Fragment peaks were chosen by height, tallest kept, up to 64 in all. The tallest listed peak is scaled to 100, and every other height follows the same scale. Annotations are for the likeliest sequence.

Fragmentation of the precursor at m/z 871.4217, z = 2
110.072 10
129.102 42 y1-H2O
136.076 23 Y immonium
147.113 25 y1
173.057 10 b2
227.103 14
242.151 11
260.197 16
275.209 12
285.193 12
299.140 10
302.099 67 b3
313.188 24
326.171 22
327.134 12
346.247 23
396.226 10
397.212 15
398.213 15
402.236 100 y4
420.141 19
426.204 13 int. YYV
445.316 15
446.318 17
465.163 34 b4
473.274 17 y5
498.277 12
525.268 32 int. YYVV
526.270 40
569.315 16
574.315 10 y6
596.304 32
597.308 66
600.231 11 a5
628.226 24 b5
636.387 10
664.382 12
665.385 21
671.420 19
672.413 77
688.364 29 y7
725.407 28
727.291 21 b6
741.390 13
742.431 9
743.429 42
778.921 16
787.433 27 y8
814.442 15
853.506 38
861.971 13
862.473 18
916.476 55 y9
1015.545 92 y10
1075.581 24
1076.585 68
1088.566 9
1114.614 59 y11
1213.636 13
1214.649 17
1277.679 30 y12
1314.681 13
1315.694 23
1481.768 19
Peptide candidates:
  DGEYYVVEVNTAPGTK [confident, 99%]
Modified residues: none; Calculated monoisotopic mass: 1740.8206 Da; Intensity explained: 43%; Bond coverage: 12 of 15; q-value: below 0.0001; Neutral mass: 1740.829 Da; Residues whose order the peaks leave open: D1-G2, P13-T15
Probable co-eluting peptide: IAGAITHPLTNFNEIK [z=2] - 242.15: b3, 260.20: y2, 313.19: b4, 664.38: b7, 1075.58: y9

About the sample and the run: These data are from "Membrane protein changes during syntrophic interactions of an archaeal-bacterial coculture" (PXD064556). Organisms in this study: Nitratidesulfovibrio vulgaris str. Hildenborough and Methanococcus maripaludis S2. Experimental condition: treatment: monoculture; material: whole cells; medium: CCMA medium, anaerobic, 37 °C; time: stationary phase. Digestion was done with trypsin. Run on Orbitrap Exploris 480, fragmented with HCD.